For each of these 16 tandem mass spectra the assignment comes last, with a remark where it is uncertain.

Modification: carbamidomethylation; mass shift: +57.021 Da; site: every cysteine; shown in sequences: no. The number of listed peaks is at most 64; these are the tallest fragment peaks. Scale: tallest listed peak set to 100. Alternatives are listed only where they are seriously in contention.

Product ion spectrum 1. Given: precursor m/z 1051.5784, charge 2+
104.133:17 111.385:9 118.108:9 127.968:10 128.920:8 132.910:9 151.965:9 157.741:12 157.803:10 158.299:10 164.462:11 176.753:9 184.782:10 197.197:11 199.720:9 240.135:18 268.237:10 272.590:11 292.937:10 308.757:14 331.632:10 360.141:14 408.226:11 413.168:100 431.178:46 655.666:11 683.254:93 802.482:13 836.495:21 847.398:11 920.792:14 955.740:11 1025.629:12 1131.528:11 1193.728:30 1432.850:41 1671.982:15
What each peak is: [(1025.629, "y9"), (1193.728, "y11 +PA"), (1432.850, "y14 +PAA"), (1671.982, "y17 +PAA"), (836.495, "y17++"), (360.141, "b3 +(+42.01)-SET"), (431.178, "b4 +A"), (413.168, "b4-H2O"), (240.135, "int(APA)"), (408.226, "int(PAAPA)")]
Top candidate: (+42.01)-SETAPAAPAAPAPVEKTPVKK (prob. 90%)

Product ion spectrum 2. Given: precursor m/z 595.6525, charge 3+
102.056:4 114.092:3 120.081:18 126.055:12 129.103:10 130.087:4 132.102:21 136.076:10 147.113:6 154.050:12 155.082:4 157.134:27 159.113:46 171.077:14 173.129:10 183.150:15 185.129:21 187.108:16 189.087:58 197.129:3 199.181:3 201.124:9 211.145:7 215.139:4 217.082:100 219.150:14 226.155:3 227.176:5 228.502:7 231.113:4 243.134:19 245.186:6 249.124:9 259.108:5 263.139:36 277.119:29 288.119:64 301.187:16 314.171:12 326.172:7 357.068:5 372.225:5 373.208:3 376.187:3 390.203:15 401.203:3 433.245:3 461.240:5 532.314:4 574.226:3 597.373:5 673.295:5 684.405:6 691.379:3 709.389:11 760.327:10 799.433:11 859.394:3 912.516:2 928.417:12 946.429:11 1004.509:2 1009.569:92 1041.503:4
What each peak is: [(147.113, "y1 +K"), (301.187, "y3 +PG"), (372.225, "y4 +A"), (597.373, "y6 +PK"), (684.405, "y7 +S"), (799.433, "y8 +D"), (912.516, "y9 +I"), (1009.569, "y10 +P"), (217.082, "b2 +SE"), (288.119, "b3 +A"), (401.203, "b4 +L"), (129.103, "y1-H2O"), (130.087, "y1-NH3"), (187.108, "y2-NH3"), (189.087, "a2"), (373.208, "a4"), (155.082, "int(PG)"), (157.134, "int(AL-CO)"), (183.150, "int(PI-CO)"), (185.129, "int(AL)"), (197.129, "int(VP)"), (211.145, "int(PI)"), (215.139, "int(LE-CO)"), (226.155, "int(PK)"), (243.134, "int(LE)"), (249.124, "int(EF-CO)"), (259.108, "int(EF-H2O)"), (277.119, "int(EF)"), (314.171, "int(EAL)"), (326.172, "int(PID)"), (376.187, "int(EFV)"), (390.203, "int(LEF)"), (461.240, "int(ALEF)"), (102.056, "immonium E"), (120.081, "immonium F")]
Top candidate: SEALEFVPIDSPKAPGK (prob. 99%)

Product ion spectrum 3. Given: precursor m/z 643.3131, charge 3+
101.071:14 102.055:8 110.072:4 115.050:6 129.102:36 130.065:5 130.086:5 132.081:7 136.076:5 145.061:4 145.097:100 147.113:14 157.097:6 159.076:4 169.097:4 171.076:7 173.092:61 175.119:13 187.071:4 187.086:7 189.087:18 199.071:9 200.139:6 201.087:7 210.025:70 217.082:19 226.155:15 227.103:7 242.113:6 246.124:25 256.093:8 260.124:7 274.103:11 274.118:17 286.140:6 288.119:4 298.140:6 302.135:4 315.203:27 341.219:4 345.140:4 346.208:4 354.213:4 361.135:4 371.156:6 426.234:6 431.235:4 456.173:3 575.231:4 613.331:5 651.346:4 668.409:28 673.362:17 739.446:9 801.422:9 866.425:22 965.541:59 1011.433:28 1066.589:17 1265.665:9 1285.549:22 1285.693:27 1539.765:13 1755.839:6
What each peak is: [(147.113, "y1 +K"), (315.203, "y3 +PA"), (668.409, "y6 +PKQ"), (739.446, "y7 +A"), (965.541, "y9 +PE"), (1066.589, "y10 +T"), (1539.765, "y15"), (1755.839, "y17 +SE"), (173.092, "b2 +TA"), (260.124, "b3 +S"), (129.102, "y1-H2O"), (130.086, "y1-NH3"), (200.139, "y2-H2O"), (426.234, "y4-NH3"), (242.113, "b3-H2O"), (371.156, "b4-H2O"), (145.097, "a2"), (145.061, "int(GS)"), (159.076, "int(AS)"), (169.097, "int(AP)"), (187.071, "int(EG)"), (189.087, "int(SE-CO)"), (199.071, "int(SE-H2O)"), (201.087, "int(EA)"), (217.082, "int(SE)"), (226.155, "int(PK)"), (227.103, "int(PE)"), (256.093, "int(SEG-H2O)"), (274.103, "int(SEG)"), (288.119, "int(ASE)"), (298.140, "int(PEA)"), (302.135, "int(AET)"), (345.140, "int(ASEG)"), (354.213, "int(PKQ)"), (361.135, "int(SEGS)"), (651.346, "int(PEAPKQ)"), (101.071, "immonium Q"), (102.055, "immonium E")]
Top candidate: TASEGSEAETPEAPKQPAK (prob. 99%)

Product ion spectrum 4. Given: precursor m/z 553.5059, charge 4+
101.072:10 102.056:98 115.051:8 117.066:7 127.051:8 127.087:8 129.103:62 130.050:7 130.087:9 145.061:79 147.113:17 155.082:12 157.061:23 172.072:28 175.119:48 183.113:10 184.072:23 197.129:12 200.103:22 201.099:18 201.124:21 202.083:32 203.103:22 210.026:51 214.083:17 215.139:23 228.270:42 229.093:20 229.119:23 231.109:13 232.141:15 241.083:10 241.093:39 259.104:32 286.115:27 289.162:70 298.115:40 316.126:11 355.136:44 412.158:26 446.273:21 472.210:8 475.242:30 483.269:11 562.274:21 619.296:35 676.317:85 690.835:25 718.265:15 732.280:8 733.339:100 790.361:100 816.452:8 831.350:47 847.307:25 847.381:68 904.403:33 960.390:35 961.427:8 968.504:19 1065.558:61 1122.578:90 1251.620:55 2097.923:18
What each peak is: [(175.119, "y1 +R"), (483.269, "y5"), (968.504, "y9"), (1065.558, "y10 +P"), (1122.578, "y11 +G"), (1251.620, "y12 +E"), (690.835, "y13++ +E"), (2097.923, "y19"), (229.119, "b2 +ID"), (831.350, "b7"), (960.390, "b8 +E"), (790.361, "y15-NH3++"), (847.381, "y16-H2O++"), (961.427, "b18-H2O++"), (201.124, "a2"), (101.072, "immonium Q"), (102.056, "immonium E")]
Top candidate: IDDRDSEEEGPSNQRGPGPR (prob. 90%)

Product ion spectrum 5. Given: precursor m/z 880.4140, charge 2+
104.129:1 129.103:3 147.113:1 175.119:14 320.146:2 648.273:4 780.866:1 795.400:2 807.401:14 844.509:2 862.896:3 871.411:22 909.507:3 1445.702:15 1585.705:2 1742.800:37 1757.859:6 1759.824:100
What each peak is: [(175.119, "y1 +R"), (1445.702, "y12"), (780.866, "y13++ +D"), (1585.705, "b14"), (795.400, "b8-H2O"), (871.411, "prec-H2O++"), (1759.824, "prec")]
Top candidate: QADVAKEAEEENRDR (prob. 60%)

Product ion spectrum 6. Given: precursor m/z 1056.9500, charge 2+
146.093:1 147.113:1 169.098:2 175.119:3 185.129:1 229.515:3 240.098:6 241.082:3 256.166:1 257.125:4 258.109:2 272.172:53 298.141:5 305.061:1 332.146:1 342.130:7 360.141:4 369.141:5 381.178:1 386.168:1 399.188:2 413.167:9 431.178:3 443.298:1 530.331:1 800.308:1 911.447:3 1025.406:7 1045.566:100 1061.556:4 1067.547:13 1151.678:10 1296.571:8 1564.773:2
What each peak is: [(175.119, "y1 +R"), (272.172, "y2 +P"), (1296.571, "y11"), (257.125, "b2 +QQ"), (386.168, "b3 +E"), (240.098, "b2-NH3"), (369.141, "b3-NH3"), (800.308, "b7-NH3")]
Top candidate: QQESSQEPPEEDQDVDPR (prob. 90%)

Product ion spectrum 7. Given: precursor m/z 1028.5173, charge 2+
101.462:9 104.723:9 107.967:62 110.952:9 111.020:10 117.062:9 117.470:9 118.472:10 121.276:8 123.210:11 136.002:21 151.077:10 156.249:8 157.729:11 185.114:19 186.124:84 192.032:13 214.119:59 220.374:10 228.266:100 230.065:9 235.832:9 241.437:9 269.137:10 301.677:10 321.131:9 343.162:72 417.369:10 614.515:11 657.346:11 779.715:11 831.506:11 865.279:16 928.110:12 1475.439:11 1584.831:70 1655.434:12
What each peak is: [(1584.831, "y16"), (214.119, "b2 +NV"), (343.162, "b3 +E"), (186.124, "a2")]
Top candidate: NVEEPPEGASPTLALMSSVK (prob. 60%)

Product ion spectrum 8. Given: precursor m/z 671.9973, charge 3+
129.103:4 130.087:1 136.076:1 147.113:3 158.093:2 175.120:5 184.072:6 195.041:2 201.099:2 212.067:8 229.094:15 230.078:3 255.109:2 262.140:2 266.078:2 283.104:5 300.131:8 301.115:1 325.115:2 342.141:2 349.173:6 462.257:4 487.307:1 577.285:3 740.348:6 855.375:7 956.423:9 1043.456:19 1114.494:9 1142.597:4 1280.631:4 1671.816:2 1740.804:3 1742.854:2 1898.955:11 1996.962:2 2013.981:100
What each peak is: [(175.120, "y1 +R"), (1671.816, "y15"), (1742.854, "y16 +A"), (1898.955, "y17 +R"), (855.375, "b8"), (1740.804, "b16"), (158.093, "y1-NH3"), (255.109, "b2-NH3"), (2013.981, "prec")]
Top candidate: DRAPCTGPSREEELAAVR (prob. 90%)

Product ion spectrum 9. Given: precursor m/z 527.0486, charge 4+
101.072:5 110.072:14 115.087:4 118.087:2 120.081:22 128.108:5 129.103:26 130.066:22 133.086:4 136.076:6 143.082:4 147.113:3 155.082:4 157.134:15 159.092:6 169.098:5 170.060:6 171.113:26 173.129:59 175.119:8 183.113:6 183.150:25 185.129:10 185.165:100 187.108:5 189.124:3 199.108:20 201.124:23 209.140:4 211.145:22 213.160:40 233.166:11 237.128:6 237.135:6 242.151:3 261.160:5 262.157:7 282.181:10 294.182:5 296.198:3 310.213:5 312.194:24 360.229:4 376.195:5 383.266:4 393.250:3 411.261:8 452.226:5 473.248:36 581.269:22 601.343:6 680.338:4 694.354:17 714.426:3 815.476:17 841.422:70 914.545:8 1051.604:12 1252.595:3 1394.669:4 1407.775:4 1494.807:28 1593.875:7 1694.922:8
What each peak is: [(175.119, "y1 +R"), (376.195, "y3 +NS"), (473.248, "y4 +P"), (237.128, "y4++"), (601.343, "y5 +K"), (714.426, "y6 +L"), (815.476, "y7 +T"), (914.545, "y8 +V"), (1051.604, "y9 +H"), (1407.775, "y12 +DLQ"), (1494.807, "y13 +S"), (1593.875, "y14 +V"), (1694.922, "y15 +T"), (199.108, "b2 +TP"), (312.194, "b3 +L"), (411.261, "b4 +V"), (294.182, "b3-H2O"), (393.250, "b4-H2O"), (171.113, "a2"), (383.266, "a4"), (310.213, "int(PLV)"), (101.072, "immonium Q"), (110.072, "immonium H")]
Top candidate: TPLVTVSDLQHVTLKPNSR (prob. 99%)

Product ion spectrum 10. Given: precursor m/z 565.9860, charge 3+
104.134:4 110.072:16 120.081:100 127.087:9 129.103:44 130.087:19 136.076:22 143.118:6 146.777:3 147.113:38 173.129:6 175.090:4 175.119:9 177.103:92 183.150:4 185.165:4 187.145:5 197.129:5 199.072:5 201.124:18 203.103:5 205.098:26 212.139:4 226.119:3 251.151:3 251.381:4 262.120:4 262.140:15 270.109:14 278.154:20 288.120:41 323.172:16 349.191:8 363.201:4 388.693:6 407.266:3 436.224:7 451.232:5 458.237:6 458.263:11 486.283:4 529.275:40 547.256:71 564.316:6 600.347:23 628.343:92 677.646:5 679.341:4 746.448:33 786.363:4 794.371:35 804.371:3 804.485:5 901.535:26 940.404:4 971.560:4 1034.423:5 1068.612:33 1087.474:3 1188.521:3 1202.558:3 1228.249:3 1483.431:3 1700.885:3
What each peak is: [(147.113, "y1 +K"), (407.266, "y3 +FL"), (746.448, "y6 +PLE"), (971.560, "y8 +PQ"), (486.283, "y8++"), (1068.612, "y9 +P"), (458.237, "b4"), (529.275, "b5 +A"), (628.343, "b6 +V"), (363.201, "b7++ +P"), (129.103, "y1-H2O"), (130.087, "y1-NH3"), (600.347, "a6"), (323.172, "int(PPQ)"), (120.081, "immonium F")]
Top candidate: SRVDAVPPQPLEFLK (prob. 99%)

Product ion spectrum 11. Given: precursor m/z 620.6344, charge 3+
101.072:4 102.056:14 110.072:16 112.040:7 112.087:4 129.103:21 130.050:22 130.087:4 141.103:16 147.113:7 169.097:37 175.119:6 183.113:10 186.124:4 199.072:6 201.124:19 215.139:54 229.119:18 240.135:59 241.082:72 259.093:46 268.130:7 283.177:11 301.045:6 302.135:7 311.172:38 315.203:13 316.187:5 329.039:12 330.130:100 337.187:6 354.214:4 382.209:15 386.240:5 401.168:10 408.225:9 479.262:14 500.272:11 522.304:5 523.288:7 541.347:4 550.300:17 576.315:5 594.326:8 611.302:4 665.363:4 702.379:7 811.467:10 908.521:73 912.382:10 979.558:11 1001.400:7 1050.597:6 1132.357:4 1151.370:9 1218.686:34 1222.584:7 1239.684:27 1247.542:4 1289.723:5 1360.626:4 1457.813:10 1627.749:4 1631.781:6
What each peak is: [(215.139, "y2 +PV"), (316.187, "y3 +T"), (500.272, "y5 +PS"), (1631.781, "y15"), (229.119, "b2 +LD"), (1360.626, "b12"), (1627.749, "b15-H2O"), (201.124, "a2"), (101.072, "immonium Q"), (110.072, "immonium H")]
Top candidate: LDSDQQHSLQAHPSTPV (prob. 90%)

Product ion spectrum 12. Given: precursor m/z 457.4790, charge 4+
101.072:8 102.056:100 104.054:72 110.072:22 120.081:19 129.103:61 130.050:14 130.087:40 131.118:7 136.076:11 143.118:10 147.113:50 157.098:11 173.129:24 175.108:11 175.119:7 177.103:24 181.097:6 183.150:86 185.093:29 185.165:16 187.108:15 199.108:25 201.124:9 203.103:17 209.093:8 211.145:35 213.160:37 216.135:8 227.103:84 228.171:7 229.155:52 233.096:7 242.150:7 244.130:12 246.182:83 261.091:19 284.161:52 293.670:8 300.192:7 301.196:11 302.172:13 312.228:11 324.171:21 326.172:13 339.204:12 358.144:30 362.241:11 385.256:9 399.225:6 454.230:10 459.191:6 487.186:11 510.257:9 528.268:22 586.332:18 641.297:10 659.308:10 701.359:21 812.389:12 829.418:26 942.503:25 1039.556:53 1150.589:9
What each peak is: [(147.113, "y1 +K"), (362.241, "y3 +SK"), (586.332, "y5 +SH"), (293.670, "y5++"), (701.359, "y6 +D"), (829.418, "y7 +Q"), (942.503, "y8 +L"), (1039.556, "y9 +P"), (203.103, "b2 +TT"), (302.172, "b3 +V"), (399.225, "b4 +P"), (528.268, "b5 +E"), (659.308, "b6 +M"), (129.103, "y1-H2O"), (130.087, "y1-NH3"), (812.389, "y7-NH3"), (1150.589, "y10-H2O"), (185.093, "b2-H2O"), (284.161, "b3-H2O"), (510.257, "b5-H2O"), (641.297, "b6-H2O"), (175.108, "a2"), (326.172, "int(VPE)"), (339.204, "int(PLQ)"), (358.144, "int(PEM)"), (454.230, "int(PLQD)"), (487.186, "int(PEME)"), (101.072, "immonium Q"), (102.056, "immonium E"), (104.054, "immonium M"), (110.072, "immonium H")]
Top candidate: TTVPEMEPLQDSHSKK (prob. 99%)

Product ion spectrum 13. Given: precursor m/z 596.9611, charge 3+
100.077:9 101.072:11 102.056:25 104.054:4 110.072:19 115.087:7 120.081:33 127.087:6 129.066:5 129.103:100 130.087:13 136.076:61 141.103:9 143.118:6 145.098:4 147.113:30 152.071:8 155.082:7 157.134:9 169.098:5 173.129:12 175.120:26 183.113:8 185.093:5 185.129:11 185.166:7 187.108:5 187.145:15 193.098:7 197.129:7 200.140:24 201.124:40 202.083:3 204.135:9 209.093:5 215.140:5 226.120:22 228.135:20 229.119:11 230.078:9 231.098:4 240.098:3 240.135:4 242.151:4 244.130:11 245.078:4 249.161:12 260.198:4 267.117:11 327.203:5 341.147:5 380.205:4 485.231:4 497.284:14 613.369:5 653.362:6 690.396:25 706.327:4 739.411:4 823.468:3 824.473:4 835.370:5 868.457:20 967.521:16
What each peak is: [(706.327, "y6"), (835.370, "y7 +E"), (653.362, "b6"), (823.468, "b8 +VA"), (231.098, "y4-NH3++"), (197.129, "b4-NH3++"), (101.072, "immonium Q"), (102.056, "immonium E"), (104.054, "immonium M"), (824.473, "b8 13C")]
Top candidate: IKAPQDVAMEDLEDKS (prob. 90%)

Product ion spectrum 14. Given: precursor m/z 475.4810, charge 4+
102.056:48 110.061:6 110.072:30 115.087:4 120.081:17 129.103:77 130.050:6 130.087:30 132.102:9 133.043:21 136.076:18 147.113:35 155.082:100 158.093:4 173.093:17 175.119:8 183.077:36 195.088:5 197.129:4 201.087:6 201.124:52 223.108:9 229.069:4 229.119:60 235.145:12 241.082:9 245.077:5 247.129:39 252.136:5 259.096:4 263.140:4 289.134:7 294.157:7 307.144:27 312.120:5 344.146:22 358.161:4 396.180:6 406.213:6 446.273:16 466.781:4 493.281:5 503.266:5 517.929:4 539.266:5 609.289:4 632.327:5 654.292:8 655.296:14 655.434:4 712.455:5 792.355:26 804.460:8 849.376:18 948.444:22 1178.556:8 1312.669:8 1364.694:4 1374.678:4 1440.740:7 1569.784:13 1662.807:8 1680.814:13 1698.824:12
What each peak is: [(147.113, "y1 +K"), (307.144, "y2 +C"), (406.213, "y3 +V"), (503.266, "y4 +P"), (252.136, "y4++"), (1440.740, "y12"), (1569.784, "y13 +E"), (1698.824, "y14 +E"), (201.087, "b2 +EA"), (129.103, "y1-H2O"), (130.087, "y1-NH3"), (289.134, "y2-H2O"), (1680.814, "y14-H2O"), (183.077, "b2-H2O"), (312.120, "b3-H2O"), (102.056, "a1"), (173.093, "a2"), (133.043, "immonium C(cam)")]
Top candidate: EAEEENRDRIPGPVCK (prob. 90%)

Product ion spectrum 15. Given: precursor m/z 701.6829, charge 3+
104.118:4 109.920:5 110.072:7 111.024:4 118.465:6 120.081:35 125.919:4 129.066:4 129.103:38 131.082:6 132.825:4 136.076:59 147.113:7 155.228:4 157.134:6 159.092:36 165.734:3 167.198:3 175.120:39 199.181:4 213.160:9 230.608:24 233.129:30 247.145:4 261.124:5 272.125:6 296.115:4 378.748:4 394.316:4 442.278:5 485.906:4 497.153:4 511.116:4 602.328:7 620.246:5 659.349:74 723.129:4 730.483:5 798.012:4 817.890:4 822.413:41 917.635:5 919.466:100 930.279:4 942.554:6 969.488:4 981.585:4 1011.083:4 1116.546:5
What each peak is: [(175.120, "y1 +R"), (602.328, "y5"), (822.413, "y7 +YG"), (919.466, "y8 +P"), (969.488, "b8"), (1116.546, "y11-H2O"), (233.129, "int(PY-CO)"), (261.124, "int(PY)"), (120.081, "immonium F"), (136.076, "immonium Y")]
Top candidate: KLSVACFYGGTPYGGQIER (prob. 90%)

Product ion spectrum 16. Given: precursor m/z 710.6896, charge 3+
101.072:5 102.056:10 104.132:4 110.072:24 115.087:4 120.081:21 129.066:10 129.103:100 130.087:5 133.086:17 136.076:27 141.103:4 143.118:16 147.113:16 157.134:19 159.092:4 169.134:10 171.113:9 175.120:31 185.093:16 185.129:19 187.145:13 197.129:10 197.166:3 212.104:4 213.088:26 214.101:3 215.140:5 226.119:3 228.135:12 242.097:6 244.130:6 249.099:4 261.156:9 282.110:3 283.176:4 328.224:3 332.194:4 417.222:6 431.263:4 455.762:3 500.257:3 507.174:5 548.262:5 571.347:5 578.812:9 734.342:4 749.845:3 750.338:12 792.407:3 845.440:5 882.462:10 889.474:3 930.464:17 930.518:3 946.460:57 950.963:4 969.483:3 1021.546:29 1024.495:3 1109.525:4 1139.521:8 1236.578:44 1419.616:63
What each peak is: [(175.120, "y1 +R"), (417.222, "y3 +NQ"), (750.338, "y5 +WM(+15.99)"), (946.460, "y7 +PV"), (1109.525, "y8 +Y"), (950.963, "y15++"), (571.347, "b5"), (1021.546, "b9"), (500.257, "y4-CH4SO"), (882.462, "y7-CH4SO"), (328.224, "int(TLL)"), (101.072, "immonium Q"), (110.072, "immonium H"), (136.076, "immonium Y"), (159.092, "immonium W")]
Top candidate: KTLLDQHGQYPVWM(+15.99)NQR (prob. 65%); else KTLLDQHGQYPVW(+15.99)MNQR (prob. 20%)
The doubt is over which residue is modified.

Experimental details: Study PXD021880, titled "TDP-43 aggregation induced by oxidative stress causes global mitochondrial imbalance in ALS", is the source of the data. The sample analysed here came from Mus musculus. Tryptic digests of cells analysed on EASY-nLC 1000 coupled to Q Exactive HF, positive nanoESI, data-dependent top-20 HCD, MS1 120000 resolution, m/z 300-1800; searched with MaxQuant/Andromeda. Proteins were subjected to digestion with trypsin. Acquisition was done on Q Exactive HF. Fragments with a clear isotope pattern were recalculated as singly charged ions.